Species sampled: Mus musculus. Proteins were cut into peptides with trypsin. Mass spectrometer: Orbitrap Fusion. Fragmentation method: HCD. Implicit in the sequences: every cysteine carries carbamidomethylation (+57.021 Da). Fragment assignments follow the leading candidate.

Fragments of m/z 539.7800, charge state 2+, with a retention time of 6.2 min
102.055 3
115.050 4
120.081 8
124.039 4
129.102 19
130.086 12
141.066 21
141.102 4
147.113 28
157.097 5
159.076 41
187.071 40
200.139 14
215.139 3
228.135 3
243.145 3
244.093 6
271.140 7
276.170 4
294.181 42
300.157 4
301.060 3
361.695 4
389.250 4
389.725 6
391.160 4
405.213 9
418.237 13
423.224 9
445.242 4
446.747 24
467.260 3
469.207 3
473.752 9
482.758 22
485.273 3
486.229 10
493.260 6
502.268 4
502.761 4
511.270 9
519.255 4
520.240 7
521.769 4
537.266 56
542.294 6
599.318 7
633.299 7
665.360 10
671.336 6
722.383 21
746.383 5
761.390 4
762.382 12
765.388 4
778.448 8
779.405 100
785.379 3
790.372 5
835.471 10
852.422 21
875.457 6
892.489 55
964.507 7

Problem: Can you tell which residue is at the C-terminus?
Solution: It is lysine (K).

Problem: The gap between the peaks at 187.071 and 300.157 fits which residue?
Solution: The spacing of 113.086 matches leucine or isoleucine (L/I), whose residue mass is 113.084.

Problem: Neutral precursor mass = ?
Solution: 1077.545 Da, obtained as 2 × (m/z − 1.00728).

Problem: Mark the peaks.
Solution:
147.113,y1 +K
294.181,y2 +F
423.224,y3 +E
537.266,y4 +N
779.405,y5 +K(+114.04)
892.489,y6 +I
446.747,y6^2+
511.270,y7^2+ +E
187.071,b2 +GE
300.157,b3 +I
542.294,b4 +K(+114.04)
785.379,b6 +NE
129.102,y1-H2O
130.086,y1-NH3
276.170,y2-H2O
405.213,y3-H2O
519.255,y4-H2O
520.240,y4-NH3
761.390,y5-H2O
762.382,y5-NH3
875.457,y6-NH3
502.268,y7-H2O^2+
502.761,y7-NH3^2+
159.076,a2
244.093,int(NE)
391.160,int(NEF)
467.260,int(EIK(+114.04)-H2O)
485.273,int(EIK(+114.04))
486.229,int(K(+114.04)NE)
599.318,int(EIK(+114.04)N)
633.299,int(K(+114.04)NEF)
102.055,immonium E
120.081,immonium F

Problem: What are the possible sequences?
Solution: GEIK(+114.04)NEFK
Est. probability: 99%

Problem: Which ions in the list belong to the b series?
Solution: b2, b3, b4 and b6.

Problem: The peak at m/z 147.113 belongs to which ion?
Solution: m/z 147.113 is assigned as y1, that is, the last residue (K), charge 1+.

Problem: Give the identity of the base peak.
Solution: It is y5 at m/z 779.405: the last 5 residues (KNEFK), charge 1+.

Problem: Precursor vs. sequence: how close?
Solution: Calculation gives m/z 539.7800, hence an error of 0.0 ppm.